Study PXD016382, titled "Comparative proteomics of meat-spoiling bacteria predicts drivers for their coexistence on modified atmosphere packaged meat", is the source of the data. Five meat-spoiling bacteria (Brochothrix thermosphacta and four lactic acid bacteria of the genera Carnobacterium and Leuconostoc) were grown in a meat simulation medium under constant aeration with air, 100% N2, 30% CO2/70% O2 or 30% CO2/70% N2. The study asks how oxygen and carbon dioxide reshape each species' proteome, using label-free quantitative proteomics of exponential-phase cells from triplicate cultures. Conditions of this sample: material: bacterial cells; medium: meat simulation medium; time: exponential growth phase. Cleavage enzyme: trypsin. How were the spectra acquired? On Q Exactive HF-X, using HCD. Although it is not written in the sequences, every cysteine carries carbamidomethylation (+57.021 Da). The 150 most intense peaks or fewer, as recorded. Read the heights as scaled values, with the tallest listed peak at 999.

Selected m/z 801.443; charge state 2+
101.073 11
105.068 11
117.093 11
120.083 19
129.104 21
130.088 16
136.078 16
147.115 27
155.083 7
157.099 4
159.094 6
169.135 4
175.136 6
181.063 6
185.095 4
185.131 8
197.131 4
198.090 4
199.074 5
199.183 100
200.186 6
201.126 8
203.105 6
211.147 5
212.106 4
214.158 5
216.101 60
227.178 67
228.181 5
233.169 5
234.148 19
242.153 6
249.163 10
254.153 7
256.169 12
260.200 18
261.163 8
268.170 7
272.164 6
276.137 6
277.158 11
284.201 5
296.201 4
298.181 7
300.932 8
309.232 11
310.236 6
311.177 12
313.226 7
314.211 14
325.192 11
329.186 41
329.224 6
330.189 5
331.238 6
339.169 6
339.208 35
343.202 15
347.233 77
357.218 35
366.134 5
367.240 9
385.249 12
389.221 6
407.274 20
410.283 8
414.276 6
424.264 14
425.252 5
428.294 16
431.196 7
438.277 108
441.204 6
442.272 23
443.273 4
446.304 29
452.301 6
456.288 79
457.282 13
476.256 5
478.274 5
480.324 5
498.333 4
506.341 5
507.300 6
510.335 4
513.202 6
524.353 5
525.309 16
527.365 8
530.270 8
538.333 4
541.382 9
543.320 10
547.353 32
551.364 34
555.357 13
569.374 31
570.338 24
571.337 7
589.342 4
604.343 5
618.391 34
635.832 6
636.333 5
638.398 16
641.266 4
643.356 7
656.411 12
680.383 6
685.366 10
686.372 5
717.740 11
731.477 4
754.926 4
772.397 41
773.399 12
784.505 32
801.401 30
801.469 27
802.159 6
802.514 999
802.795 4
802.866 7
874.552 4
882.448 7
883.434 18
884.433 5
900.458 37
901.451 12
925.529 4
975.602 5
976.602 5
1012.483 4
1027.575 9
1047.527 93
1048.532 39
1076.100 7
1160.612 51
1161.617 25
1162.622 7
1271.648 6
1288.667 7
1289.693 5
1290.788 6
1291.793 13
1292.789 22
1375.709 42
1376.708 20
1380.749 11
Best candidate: LLSQLFQSDYFLK
Confidence in the match: 0.99
Alternatives: none
PTMs: none
Monoisotopic mass: 1600.8501 Da
Matched intensity: 30%
Backbone bonds with an ion: 11 of 12
Labelled peaks: imm(Q) 101.07, imm(F) 120.08, y1-H2O+ 129.10, y1-NH3+ 130.09, imm(Y) 136.08, y1+ 147.12, a2+ 199.18, a2+ isotope 200.19, b2+ 227.18, b2+ isotope 228.18, y2+ 260.20, b3-H2O+ 296.20, int(LSQ-H2O) 311.18, b3+ 314.21, int(LSQ) 329.19, int(LSQ) isotope 330.19, int(SDY) 366.13, int(QLF) 389.22, y3+ 407.27, a4+ 414.28, b4-H2O+ 424.26, b4+ 442.27, b4+ isotope 443.27, int(SQLF) 476.26, int(SDYF) 513.20, a5+ 527.37, b5-NH3+ 538.33, b5+ 555.36, y4+ 570.34, y4+ isotope 571.34, y10-H2O++ 635.83, y10-H2O++ isotope 636.33, y5+ 685.37, y5+ isotope 686.37, y6+ 772.40, y6+ isotope 773.40, y7-H2O+ 882.45, y7-NH3+ 883.43, y7-NH3+ isotope 884.43, y7+ 900.46, y8+ 1047.53, y8+ isotope 1048.53, y9+ 1160.61, y9+ isotope 1161.62, y9+ 2nd isotope 1162.62, y10-NH3+ 1271.65, y10+ 1288.67, y11+ 1375.71, y11+ isotope 1376.71